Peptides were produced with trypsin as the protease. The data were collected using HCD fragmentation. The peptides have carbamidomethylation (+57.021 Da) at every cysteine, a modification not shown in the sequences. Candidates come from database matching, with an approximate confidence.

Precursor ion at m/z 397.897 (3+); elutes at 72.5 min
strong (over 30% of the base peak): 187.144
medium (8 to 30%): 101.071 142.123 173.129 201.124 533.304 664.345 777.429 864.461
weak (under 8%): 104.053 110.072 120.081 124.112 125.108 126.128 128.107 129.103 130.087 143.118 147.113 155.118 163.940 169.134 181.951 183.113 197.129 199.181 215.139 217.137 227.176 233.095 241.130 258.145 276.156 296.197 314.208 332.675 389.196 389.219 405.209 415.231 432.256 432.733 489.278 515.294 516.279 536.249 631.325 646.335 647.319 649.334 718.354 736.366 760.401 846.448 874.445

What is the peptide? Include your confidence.
TILSLMTREK
Confidence: 99%

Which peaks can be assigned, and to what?
mz,ion
187.144,a(2)
173.129,internal-LS-CO
664.345,y(5)
864.461,y(7)
533.304,y(4)
777.429,y(6)
201.124,internal-LS
215.139,b(2)
129.103,y(1)-H2O
104.053,immonium M
296.197,internal-ILS-H2O
432.733,y(7)++
147.113,y(1)
199.181,internal-IL-CO
389.219,y(6)++
130.087,y(1)-NH3
647.319,y(5)-NH3
516.279,y(4)-NH3
646.335,y(5)-H2O
846.448,y(7)-H2O
489.278,y(8)++
760.401,y(6)-NH3
258.145,y(2)-H2O
432.256,y(3)
183.113,internal-LS-H2O
515.294,y(4)-H2O
227.176,internal-IL
332.675,y(5)++
389.196,internal-MTR
197.129,b(2)-H2O
415.231,y(3)-NH3
276.156,y(2)
314.208,internal-ILS
233.095,internal-MT

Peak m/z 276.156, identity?
m/z 276.156 is labelled y(2), which refers to the last 2 residues (EK), charge 1+.

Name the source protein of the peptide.
ATP-citrate synthase (Acly, Q91V92), residues 322 to 331.

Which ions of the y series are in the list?
y1, y2, y3, y4, y5, y6, y7 and y8.